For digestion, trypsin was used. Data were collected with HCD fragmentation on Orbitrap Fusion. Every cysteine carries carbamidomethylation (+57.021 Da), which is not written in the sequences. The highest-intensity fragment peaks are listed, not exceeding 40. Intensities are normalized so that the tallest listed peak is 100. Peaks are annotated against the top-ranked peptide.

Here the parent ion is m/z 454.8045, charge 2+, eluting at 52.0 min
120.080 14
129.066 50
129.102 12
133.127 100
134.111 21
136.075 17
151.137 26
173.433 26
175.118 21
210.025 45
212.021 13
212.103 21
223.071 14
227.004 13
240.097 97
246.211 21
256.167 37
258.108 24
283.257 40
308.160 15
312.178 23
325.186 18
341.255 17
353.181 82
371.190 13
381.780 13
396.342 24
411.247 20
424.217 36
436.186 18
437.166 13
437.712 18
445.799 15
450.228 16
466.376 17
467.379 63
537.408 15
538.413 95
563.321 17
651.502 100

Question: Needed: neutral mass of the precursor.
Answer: 907.594 Da, which is the difference m/z − 1.00728 multiplied by 2.

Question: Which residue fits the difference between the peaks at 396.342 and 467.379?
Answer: Between the peaks lies a gap of 71.037, matching alanine (A), for which the residue mass is 71.037.

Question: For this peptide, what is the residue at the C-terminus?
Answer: That is lysine (K).

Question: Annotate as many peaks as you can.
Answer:
  151.137 y1 +K[Label:2H(4)]
  283.257 y2 +K[Label:2H(4)]
  396.342 y3 +L
  467.379 y4 +A
  538.413 y5 +A
  651.502 y6 +L
  258.108 b2 +EQ
  371.190 b3 +L
  133.127 y1-H2O
  134.111 y1-NH3
  240.097 b2-H2O
  353.181 b3-H2O
  424.217 b4-H2O
  445.799 prec-H2O++
  246.211 internal-LK[Label:2H(4)]
  256.167 internal-LAA

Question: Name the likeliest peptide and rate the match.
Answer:
- EQLAALK[Label:2H(4)]K[Label:2H(4)] - 99%